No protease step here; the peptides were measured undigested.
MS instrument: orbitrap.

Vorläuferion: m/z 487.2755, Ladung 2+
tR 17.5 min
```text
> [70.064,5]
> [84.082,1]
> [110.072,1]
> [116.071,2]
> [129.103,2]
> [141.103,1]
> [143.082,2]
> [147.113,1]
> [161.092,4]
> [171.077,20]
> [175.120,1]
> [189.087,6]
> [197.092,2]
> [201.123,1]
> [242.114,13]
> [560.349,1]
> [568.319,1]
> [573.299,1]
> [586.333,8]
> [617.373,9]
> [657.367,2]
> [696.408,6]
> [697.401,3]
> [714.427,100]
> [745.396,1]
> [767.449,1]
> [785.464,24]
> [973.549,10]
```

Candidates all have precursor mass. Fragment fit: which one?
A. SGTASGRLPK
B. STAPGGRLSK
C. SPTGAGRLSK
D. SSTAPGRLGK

B, peptide STAPGGRLSK. Matching the b and y ions to the spectrum gives 1 for A, 6 for B, 2 for C and 1 for D.

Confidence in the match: firm
Fragment matches: 70.064 is imm(P); 84.082 is imm(K-NH3); 129.103 is y1-H2O; 147.113 is y1; 161.092 is a2; 171.077 is b2-H2O; 189.087 is b2; 201.123 is internal-LS; 242.114 is b3-H2O; 560.349 is y5; 568.319 is internal-PGGRLS; 617.373 is y6; 697.401 is y7-NH3; 714.427 is y7; 767.449 is y8-H2O; 785.464 is y8; 973.549 is precursor